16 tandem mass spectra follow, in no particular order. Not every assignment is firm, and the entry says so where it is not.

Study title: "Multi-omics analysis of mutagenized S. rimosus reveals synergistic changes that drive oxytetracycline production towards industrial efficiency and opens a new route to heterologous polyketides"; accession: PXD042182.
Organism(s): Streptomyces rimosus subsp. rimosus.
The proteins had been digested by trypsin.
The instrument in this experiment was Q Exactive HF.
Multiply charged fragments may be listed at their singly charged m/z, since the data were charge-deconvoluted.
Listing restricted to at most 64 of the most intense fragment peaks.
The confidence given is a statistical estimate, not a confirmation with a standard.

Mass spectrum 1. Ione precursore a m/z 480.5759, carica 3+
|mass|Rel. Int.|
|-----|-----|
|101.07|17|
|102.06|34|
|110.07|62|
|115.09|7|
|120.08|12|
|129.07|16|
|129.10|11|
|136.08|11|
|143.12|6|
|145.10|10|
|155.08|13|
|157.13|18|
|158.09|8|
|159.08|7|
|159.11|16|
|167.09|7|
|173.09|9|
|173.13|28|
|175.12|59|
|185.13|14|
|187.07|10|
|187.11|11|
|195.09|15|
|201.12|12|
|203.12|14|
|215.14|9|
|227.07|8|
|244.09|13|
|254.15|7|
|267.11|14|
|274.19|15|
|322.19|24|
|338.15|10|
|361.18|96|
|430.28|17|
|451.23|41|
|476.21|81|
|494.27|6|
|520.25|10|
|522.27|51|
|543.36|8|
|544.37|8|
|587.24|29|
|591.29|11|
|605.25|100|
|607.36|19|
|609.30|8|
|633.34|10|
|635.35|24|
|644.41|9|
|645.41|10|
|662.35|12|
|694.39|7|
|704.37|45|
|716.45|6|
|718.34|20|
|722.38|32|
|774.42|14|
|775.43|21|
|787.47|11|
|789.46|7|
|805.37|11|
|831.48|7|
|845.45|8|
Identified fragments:
175.12: y1 +R
361.18: y3 +GE
476.21: y4 +D
605.25: y5 +E
718.34: y6 +L
805.37: y7 +S
185.13: b2 +AL
322.19: b3 +H
451.23: b4 +E
522.27: b5 +A
635.35: b6 +L
722.38: b7 +S
158.09: y1-NH3
587.24: y5-H2O
704.37: b7-H2O
157.13: a2
494.27: a5
607.36: a6
694.39: a7
159.08: internal-GE-CO
173.13: internal-LS-CO
187.07: internal-GE
201.12: internal-LS
267.11: internal-HE
338.15: internal-HEA
102.06: imm(E)
110.07: imm(H)
Best hit: ALHEALSLEDGER
ID confidence: 99%
Calculated mass: 1438.7052 Da

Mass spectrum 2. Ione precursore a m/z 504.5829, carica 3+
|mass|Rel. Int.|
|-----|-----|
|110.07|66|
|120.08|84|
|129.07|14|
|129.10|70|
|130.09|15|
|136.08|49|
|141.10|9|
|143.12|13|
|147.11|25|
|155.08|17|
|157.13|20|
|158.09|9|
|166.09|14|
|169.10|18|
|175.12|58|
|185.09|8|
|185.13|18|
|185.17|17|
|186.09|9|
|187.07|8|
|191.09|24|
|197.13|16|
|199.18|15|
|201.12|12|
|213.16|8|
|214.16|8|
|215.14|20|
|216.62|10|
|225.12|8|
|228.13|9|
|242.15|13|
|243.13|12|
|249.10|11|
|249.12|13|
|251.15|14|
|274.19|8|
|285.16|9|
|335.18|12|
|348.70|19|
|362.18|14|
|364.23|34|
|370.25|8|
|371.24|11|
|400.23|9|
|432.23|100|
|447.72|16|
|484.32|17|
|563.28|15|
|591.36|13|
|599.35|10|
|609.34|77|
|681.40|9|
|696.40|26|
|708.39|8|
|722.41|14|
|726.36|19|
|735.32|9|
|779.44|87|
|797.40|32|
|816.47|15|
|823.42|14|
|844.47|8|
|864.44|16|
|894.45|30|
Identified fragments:
147.11: y1 +K
335.18: y3 +GM
432.23: y4 +P
216.62: y4²⁺
563.28: y5 +M
735.32: y7 +GD
364.23: b3 +LIH
591.36: b5 +IN
129.10: y1-H2O
130.09: y1-NH3
199.18: a2
110.07: imm(H)
Best hit: LIHINADGDMPGMK
ID confidence: 99%
Calculated mass: 1510.7272 Da

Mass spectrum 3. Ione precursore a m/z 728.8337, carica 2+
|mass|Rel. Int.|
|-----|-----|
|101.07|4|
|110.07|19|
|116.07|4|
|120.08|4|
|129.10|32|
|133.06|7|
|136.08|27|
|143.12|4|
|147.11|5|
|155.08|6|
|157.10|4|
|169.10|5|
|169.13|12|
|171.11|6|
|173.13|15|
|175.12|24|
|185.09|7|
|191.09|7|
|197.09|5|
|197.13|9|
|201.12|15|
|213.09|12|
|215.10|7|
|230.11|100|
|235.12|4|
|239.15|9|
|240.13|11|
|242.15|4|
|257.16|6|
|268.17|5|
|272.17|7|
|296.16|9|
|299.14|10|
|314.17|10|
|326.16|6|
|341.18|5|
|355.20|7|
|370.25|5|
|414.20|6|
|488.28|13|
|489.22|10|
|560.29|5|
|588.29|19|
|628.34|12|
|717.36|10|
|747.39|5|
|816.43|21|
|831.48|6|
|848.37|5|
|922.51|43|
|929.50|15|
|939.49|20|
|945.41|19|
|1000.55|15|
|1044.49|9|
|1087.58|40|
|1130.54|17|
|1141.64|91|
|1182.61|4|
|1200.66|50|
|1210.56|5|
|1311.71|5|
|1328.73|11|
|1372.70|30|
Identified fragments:
175.12: y1 +R
272.17: y2 +P
1130.54: y10
299.14: a2
136.08: imm(Y)
Best hit: YYDEDDATVLPR
ID confidence: 90%
Calculated mass: 1455.6518 Da

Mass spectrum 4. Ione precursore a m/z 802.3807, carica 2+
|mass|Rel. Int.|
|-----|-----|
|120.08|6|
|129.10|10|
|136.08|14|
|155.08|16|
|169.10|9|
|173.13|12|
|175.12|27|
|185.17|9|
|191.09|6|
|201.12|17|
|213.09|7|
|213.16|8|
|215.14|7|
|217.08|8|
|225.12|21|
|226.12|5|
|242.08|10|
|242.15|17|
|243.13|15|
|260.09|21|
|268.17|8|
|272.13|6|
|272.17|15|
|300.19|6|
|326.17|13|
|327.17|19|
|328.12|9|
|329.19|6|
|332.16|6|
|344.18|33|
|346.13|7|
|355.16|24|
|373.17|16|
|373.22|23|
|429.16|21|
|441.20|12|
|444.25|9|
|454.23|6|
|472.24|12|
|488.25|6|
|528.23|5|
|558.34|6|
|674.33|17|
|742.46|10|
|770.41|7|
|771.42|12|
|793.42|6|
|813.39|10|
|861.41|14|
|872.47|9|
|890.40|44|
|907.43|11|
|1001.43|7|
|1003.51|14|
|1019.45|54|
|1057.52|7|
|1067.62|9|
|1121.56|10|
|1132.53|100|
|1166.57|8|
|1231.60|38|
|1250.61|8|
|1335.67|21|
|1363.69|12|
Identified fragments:
175.12: y1 +R
272.17: y2 +P
373.22: y3 +T
488.25: y4 +D
674.33: y5 +W
890.40: y7 +SE
1019.45: y8 +E
1132.53: y9 +L
1231.60: y10 +V
260.09: b3 +GDS
373.17: b4 +L
472.24: b5 +V
1001.43: y8-H2O
242.08: b3-H2O
355.16: b4-H2O
454.23: b5-H2O
444.25: a5
173.13: internal-SL-CO
185.17: internal-LV-CO
201.12: internal-SL
213.16: internal-LV
215.14: internal-LE-CO
217.08: internal-ES
225.12: internal-LE-H2O
243.13: internal-LE
300.19: internal-SLV
328.12: internal-ESE-H2O
346.13: internal-ESE
Best hit: GDSLVLESEWDTPR
ID confidence: 99%
Calculated mass: 1602.7526 Da

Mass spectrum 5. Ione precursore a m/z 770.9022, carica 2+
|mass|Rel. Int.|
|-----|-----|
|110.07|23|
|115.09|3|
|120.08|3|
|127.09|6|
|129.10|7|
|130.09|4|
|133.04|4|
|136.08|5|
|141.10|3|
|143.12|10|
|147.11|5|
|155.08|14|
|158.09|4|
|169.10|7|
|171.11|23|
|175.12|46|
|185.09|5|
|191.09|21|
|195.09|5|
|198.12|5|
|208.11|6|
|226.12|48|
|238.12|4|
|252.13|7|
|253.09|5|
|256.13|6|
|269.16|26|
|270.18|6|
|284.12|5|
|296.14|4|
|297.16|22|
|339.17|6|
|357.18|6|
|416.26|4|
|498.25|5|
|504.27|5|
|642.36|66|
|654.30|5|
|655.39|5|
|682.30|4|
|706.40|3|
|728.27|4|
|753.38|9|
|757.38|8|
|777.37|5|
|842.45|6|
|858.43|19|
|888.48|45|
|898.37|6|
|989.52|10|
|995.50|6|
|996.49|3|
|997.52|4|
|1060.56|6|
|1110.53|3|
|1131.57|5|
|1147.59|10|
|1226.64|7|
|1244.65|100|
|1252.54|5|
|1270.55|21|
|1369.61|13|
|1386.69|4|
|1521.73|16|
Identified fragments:
147.11: y1 +K
888.48: y10
989.52: y11 +T
1060.56: y12 +A
1147.59: y13 +S
1244.65: y14 +P
155.08: b2 +GP
226.12: b3 +A
297.16: b4 +A
129.10: y1-H2O
130.09: y1-NH3
1226.64: y14-H2O
208.11: b3-H2O
127.09: a2
198.12: a3
269.16: a4
238.12: internal-APS-H2O
256.13: internal-APS
357.18: internal-PSAT
Best hit: GPAAPSATPATSGGTGLK
ID confidence: 90%
Calculated mass: 1539.7893 Da

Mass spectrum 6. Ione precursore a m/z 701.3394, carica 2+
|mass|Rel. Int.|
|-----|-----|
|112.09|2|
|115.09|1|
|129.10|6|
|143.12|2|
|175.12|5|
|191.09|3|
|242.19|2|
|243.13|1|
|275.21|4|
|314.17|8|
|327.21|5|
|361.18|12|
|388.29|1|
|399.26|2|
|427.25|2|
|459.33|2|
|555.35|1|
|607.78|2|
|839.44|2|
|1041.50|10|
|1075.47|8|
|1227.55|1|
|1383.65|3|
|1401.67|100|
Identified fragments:
175.12: y1 +R
361.18: y3 +GE
1075.47: y11
327.21: b3 +AVR
839.44: b9
1041.50: b11 +SD
1227.55: b13 +GE
607.78: y12-NH3²⁺
143.12: a2
1401.67: prec
112.09: imm(R-NH3)
Best hit: AVRPSGAAESDGER
ID confidence: 90%
Calculated mass: 1400.6644 Da

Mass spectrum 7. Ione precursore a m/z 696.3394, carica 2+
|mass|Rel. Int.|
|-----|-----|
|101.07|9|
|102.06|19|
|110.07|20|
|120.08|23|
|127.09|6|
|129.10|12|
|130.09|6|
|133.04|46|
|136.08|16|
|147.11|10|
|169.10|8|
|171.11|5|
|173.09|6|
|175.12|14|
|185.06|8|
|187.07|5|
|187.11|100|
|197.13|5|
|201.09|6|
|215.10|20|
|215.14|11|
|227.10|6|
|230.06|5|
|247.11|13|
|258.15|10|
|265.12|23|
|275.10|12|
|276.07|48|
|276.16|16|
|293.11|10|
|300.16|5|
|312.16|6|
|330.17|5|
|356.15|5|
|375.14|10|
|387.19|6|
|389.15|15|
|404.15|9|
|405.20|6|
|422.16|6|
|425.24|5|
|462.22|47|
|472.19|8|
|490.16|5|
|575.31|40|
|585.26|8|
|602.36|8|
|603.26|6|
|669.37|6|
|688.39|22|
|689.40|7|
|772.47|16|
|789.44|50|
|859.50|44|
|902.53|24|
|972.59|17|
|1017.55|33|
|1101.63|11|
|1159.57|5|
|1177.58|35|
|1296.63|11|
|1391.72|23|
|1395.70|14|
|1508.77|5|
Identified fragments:
147.11: y1 +K
276.16: y2 +E
405.20: y3 +E
462.22: y4 +G
575.31: y5 +L
688.39: y6 +L
789.44: y7 +T
902.53: y8 +L
1017.55: y9 +D
1177.58: y10 +C(cam)
215.10: b2 +DV
375.14: b3 +C(cam)
490.16: b4 +D
129.10: y1-H2O
130.09: y1-NH3
258.15: y2-H2O
387.19: y3-H2O
1159.57: y10-H2O
187.11: a2
171.11: internal-LG
187.07: internal-GE
197.13: internal-LT-H2O
215.14: internal-LT
276.07: internal-C(cam)D
300.16: internal-LGE
312.16: internal-DLT-H2O
330.17: internal-DLT
389.15: internal-C(cam)DL
102.06: imm(E)
133.04: imm(C(cam))
Best hit: DVC(cam)DLTLLGEEK
ID confidence: 99%
Calculated mass: 1390.6650 Da

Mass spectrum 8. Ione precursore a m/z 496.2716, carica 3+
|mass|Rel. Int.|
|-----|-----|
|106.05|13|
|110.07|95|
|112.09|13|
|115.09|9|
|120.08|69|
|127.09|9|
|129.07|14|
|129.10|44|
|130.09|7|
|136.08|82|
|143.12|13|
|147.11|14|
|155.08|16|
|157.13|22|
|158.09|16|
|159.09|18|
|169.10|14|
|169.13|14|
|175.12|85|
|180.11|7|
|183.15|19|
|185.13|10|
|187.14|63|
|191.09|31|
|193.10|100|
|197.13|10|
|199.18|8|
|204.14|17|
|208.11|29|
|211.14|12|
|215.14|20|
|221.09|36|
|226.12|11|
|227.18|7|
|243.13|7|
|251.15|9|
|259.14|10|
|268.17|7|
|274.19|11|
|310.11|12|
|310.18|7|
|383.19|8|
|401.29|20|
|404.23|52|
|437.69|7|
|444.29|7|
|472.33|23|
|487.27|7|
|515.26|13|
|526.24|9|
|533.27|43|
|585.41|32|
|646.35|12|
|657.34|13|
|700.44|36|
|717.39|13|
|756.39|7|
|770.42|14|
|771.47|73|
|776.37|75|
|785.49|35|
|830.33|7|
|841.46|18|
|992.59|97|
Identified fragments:
175.12: y1 +R
404.23: y4 +GAT
533.27: y5 +E
646.35: y6 +L
717.39: y7 +A
221.09: b2 +GY
657.34: b6
770.42: b7 +L
841.46: b8 +A
158.09: y1-NH3
259.14: y2-NH3
515.26: y5-H2O
526.24: b5-H2O
193.10: a2
110.07: imm(H)
112.09: imm(R-NH3)
136.08: imm(Y)
Best hit: GYHSVLLALEGATR
ID confidence: 99%
Calculated mass: 1485.7940 Da

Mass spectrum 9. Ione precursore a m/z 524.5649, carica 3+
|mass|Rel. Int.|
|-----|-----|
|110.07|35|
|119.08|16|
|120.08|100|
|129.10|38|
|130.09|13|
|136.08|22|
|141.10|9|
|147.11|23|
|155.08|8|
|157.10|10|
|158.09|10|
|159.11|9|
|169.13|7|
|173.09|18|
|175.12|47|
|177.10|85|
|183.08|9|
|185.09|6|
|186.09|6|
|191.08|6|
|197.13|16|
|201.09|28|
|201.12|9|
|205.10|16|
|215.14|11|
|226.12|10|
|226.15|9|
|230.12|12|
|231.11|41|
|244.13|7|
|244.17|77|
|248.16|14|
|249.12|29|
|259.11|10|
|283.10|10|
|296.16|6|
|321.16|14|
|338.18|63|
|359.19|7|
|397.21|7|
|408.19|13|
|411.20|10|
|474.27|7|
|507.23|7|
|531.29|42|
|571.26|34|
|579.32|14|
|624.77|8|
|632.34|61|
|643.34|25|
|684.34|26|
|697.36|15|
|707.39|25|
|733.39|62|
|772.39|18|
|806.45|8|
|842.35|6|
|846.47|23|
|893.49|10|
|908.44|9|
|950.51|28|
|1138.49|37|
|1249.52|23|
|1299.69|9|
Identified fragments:
147.11: y1 +K
248.16: y2 +T
408.19: y3 +C(cam)
571.26: y4 +Y
684.34: y5 +I
411.20: y6²⁺ +H
908.44: y7 +S
1138.49: y9 +DD
205.10: b2 +GF
129.10: y1-H2O
130.09: y1-NH3
1249.52: y10-NH3
624.77: y10-H2O²⁺
177.10: a2
338.18: internal-SHI
110.07: imm(H)
120.08: imm(F)
136.08: imm(Y)
Best hit: GFTQDDSHIYC(cam)TK
ID confidence: 99%
Calculated mass: 1570.6722 Da

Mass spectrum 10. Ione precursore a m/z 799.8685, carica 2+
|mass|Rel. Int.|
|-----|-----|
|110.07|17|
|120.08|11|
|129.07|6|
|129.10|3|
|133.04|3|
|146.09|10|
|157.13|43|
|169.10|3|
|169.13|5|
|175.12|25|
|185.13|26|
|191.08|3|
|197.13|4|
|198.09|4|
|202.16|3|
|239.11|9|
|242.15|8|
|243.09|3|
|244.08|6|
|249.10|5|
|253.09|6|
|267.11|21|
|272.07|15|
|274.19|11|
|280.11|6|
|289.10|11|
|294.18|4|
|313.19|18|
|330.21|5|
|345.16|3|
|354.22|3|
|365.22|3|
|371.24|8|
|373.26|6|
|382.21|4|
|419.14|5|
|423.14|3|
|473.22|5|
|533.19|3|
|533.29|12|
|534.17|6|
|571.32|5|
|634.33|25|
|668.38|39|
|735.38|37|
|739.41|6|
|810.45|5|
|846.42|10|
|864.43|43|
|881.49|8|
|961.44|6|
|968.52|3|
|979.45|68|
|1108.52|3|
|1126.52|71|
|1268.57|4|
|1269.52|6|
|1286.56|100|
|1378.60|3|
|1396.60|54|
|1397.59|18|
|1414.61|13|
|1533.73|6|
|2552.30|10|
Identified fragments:
175.12: y1 +R
274.19: y2 +V
373.26: y3 +V
533.29: y4 +C(cam)
634.33: y5 +T
735.38: y6 +T
864.43: y7 +E
979.45: y8 +D
1126.52: y9 +F
1286.56: y10 +C(cam)
1414.61: y11 +Q
185.13: b2 +AL
313.19: b3 +Q
473.22: b4 +C(cam)
846.42: y7-H2O
961.44: y8-H2O
1108.52: y9-H2O
1269.52: y10-NH3
1396.60: y11-H2O
1397.59: y11-NH3
157.13: a2
242.15: internal-LQ
289.10: internal-QC(cam)
423.14: internal-C(cam)FD
120.08: imm(F)
133.04: imm(C(cam))
Best hit: ALQC(cam)FDETTC(cam)VVR
ID confidence: 99%
Calculated mass: 1597.7229 Da

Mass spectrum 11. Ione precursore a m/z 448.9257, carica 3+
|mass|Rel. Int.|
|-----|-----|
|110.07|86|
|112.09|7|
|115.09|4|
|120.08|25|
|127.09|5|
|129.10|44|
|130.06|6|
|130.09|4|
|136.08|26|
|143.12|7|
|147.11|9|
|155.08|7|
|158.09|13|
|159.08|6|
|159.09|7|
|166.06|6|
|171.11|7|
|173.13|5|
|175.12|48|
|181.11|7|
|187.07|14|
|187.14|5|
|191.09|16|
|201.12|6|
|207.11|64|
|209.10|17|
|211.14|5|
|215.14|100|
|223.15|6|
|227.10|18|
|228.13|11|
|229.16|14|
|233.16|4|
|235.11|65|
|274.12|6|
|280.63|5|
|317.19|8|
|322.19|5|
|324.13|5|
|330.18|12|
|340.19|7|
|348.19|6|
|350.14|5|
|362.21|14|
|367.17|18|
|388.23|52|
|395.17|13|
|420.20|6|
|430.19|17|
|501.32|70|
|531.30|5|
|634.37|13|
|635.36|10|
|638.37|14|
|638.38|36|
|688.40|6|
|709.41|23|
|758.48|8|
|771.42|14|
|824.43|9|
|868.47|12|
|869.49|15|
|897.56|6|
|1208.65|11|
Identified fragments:
175.12: y1 +R
688.40: y6
158.09: y1-NH3
112.09: imm(R-NH3)
159.09: imm(W)
Best hit: KAGWTISALELR
ID confidence: 60%
Runners-up: another sequence or form (40%)

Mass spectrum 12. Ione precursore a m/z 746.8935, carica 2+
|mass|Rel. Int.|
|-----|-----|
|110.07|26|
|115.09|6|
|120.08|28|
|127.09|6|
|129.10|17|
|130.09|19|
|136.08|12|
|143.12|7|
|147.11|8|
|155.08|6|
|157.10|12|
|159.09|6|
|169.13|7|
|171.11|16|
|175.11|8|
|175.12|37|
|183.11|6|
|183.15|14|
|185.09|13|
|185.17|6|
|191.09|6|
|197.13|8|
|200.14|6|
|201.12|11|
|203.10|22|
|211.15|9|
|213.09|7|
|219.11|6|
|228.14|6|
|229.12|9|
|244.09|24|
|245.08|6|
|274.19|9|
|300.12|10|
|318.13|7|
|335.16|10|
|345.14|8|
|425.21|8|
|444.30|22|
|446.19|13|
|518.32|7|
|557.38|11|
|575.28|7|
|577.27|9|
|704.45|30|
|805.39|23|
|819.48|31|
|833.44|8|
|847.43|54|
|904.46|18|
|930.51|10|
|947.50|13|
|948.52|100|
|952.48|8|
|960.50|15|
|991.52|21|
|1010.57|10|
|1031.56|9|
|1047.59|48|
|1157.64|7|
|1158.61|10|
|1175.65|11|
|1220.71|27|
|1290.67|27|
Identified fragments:
147.11: y1 +K
948.52: y9
1175.65: y11 +NL
318.13: b3 +DTT
129.10: y1-H2O
130.09: y1-NH3
930.51: y9-H2O
1157.64: y11-H2O
1158.61: y11-NH3
300.12: b3-H2O
Best hit: DTTNLVMSAVRTGK
ID confidence: 60%
Runners-up: another sequence or form (40%)

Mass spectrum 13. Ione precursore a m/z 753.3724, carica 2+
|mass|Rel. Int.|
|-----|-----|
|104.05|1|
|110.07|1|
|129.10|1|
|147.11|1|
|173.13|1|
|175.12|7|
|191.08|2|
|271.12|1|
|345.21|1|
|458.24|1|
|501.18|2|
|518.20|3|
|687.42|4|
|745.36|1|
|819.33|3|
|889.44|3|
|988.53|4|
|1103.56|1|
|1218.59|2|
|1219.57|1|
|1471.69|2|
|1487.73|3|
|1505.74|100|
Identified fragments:
175.12: y1 +R
687.42: y6
988.53: y9 +VSD
1103.56: y10 +D
1218.59: y11 +D
518.20: b4
819.33: b7 +VSD
271.12: b2-NH3
501.18: b4-NH3
1505.74: prec
104.05: imm(M)
Best hit: MRDDVSDNSVVLR
ID confidence: 90%
Calculated mass: 1504.7304 Da

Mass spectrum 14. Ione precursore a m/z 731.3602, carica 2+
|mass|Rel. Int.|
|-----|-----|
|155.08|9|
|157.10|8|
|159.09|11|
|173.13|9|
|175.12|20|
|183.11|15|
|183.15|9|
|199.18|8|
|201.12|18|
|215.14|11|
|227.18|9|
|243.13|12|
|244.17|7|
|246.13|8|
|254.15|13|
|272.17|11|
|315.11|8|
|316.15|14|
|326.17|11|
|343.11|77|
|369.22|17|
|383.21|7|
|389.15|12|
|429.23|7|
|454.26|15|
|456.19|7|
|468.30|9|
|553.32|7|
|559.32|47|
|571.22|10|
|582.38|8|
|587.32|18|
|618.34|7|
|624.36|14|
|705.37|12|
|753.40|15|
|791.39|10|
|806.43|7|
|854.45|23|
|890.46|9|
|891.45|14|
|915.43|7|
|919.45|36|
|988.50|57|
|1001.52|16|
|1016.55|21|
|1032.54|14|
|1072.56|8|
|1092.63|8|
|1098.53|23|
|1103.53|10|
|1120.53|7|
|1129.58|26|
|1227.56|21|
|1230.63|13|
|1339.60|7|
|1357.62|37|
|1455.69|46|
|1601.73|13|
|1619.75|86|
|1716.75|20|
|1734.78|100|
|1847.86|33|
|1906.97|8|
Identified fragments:
175.12: y1 +R
618.34: y5
705.37: y6 +S
891.45: y7 +W
988.50: y8 +P
1103.53: y9 +D
201.12: b2 +LS
183.11: b2-H2O
254.15: b3-H2O
173.13: a2
244.17: a3
159.09: imm(W)
Best hit: LSASDPWSGLSWR
ID confidence: 99%
Calculated mass: 1460.7048 Da

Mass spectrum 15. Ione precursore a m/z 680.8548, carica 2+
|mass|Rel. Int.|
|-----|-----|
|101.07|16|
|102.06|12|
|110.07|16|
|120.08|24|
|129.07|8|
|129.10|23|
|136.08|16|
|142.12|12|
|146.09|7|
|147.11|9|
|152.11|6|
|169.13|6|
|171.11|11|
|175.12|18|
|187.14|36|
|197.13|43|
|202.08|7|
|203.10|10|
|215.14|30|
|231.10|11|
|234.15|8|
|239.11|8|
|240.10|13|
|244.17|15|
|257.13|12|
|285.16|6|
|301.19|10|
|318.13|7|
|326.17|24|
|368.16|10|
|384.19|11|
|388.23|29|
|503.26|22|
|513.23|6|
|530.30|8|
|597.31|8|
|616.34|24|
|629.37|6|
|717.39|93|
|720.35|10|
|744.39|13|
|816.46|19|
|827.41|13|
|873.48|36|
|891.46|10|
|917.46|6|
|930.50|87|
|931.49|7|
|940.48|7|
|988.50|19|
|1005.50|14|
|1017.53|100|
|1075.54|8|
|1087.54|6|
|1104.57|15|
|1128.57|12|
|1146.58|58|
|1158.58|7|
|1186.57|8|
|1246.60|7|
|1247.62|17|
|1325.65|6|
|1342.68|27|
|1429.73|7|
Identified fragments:
175.12: y1 +R
388.23: y3 +NV
503.26: y4 +D
616.34: y5 +L
717.39: y6 +T
816.46: y7 +V
873.48: y8 +G
930.50: y9 +G
1017.53: y10 +S
1146.58: y11 +E
1247.62: y12 +T
215.14: b2 +LT
1087.54: b11
1128.57: y11-H2O
197.13: b2-H2O
326.17: b3-H2O
187.14: a2
202.08: internal-SGG
203.10: internal-TE-CO
231.10: internal-TE
318.13: internal-TES
102.06: imm(E)
Best hit: LTESGGVTLDNVR
ID confidence: 99%
Calculated mass: 1359.6994 Da

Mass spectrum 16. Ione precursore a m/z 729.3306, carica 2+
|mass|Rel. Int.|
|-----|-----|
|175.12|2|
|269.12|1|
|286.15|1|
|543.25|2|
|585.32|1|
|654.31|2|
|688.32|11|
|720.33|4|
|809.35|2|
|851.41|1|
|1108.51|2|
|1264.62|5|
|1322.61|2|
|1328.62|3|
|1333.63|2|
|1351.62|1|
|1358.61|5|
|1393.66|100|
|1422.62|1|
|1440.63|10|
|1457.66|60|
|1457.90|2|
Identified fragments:
175.12: y1 +R
1328.62: y10
286.15: b2 +ER
543.25: b4 +QE
809.35: b6 +HE
585.32: y5-CH4SO
851.41: y7-CH4SO
1108.51: y9-CH4SO
1264.62: y10-CH4SO
269.12: b2-NH3
720.33: prec-H2O²⁺
1457.66: prec
Best hit: ERQEHEM(ox)VNNR
ID confidence: 90%
Calculated mass: 1456.6477 Da